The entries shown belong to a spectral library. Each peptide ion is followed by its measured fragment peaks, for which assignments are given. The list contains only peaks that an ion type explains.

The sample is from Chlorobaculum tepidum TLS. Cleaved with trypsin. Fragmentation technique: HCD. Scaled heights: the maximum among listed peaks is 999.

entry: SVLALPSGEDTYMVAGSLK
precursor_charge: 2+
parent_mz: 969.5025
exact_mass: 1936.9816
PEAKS
185.092[77] (int. PS);
185.128[197] (int. LA);
187.107[502] (b2);
282.182[167] (b3-H2O);
284.197[67] (int. VLA);
300.192[935] (b3);
343.232[107] (a4);
353.219[253] (b4-H2O);
371.156[92] (int. PSGE);
371.229[531] (b4);
404.249[80] (y4);
475.287[246] (y5);
486.183[180] (int. PSGED);
574.356[135] (y6);
705.398[187] (y7);
727.844[93] (y14^2+);
868.459[87] (y8);
1084.540[116] (y10);
1270.598[98] (y12);
1357.628[226] (y13);
1454.682[999] (y14)
Match confidence: 99%